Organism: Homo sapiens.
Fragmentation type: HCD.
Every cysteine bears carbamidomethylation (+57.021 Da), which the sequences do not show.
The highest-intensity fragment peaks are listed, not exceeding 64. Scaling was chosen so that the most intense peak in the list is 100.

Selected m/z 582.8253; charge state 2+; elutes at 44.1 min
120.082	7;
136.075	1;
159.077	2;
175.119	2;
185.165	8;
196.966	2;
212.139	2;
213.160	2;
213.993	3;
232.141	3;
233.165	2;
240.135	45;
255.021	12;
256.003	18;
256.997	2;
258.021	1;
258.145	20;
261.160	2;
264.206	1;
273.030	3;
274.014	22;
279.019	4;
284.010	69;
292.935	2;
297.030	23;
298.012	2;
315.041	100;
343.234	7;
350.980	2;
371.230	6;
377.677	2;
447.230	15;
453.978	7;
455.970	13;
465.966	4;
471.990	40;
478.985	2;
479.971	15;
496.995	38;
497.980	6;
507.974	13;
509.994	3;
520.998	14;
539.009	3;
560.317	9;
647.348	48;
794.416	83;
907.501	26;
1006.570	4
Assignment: ASVIFSLSQGR
Confidence: high, 99%
Could also be: none in contention
Mods: none
Elemental formula: C51H85N15O16
Calculated mass: 1163.6299 Da
Backbone bonds with an ion: 8 of 10
Source protein: Ketohexokinase (KHK, P50053)
Taxon: Homo sapiens
Observed mass: 1163.636 Da
Order taken from the database: A1-S2, S8-Q9
Identified fragments:
y7: 794.42
y6: 647.35
b3-H2O: 240.14
y8: 907.50
b3: 258.15
y4: 447.23
y5: 560.32
a4: 343.23
immonium F: 120.08
b4: 371.23
y9: 1006.57
y2: 232.14
b2: 159.08
y1: 175.12